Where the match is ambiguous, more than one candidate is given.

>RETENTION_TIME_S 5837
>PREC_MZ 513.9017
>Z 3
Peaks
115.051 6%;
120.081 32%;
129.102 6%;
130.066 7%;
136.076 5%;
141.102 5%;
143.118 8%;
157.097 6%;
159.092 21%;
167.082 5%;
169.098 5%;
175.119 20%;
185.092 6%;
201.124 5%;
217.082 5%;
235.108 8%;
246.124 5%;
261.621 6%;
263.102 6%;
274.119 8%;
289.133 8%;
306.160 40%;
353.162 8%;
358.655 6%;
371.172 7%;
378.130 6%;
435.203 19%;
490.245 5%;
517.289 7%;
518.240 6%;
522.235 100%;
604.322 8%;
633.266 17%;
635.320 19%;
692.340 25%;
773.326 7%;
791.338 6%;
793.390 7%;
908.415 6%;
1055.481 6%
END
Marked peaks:
* 175.119 = y1
* 306.160 = y2
* 435.203 = y3
* 522.235 = y4
* 261.621 = y4++
* 635.320 = y5
* 692.340 = y6
* 793.390 = y7
* 908.415 = y8
* 1055.481 = y9
* 115.051 = b1
* 289.133 = y2-NH3
* 157.097 = internal-PS-CO
* 167.082 = internal-PS-H2O
* 185.092 = internal-PS
* 201.124 = internal-LS
* 217.082 = internal-DT
* 235.108 = internal-FD-CO
* 246.124 = internal-SW-CO
* 263.102 = internal-FD
* 274.119 = internal-SW
* 353.162 = internal-PSW-H2O
* 371.172 = internal-PSW
* 518.240 = internal-PSWF
* 633.266 = internal-PSWFD
* 120.081 = imm(F)
* 159.092 = imm(W)
ID: [Carbamyl]-APSWFDTGLSEMR - near certain, 99%
Calculated mass: 1538.6824 Da
Bond coverage: 10 of 12
Protein match: Alpha-crystallin B chain (CRYAB, P02511)
Position in protein: 57-69
Species: Homo sapiens
Neutral mass: 1538.683 Da

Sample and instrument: Species sampled: Homo sapiens. Recorded for this sample: material: kidney tissue; method: LC-MS/MS, Q Exactive HF. The proteins underwent trypsin digestion. Dissociation method: HCD.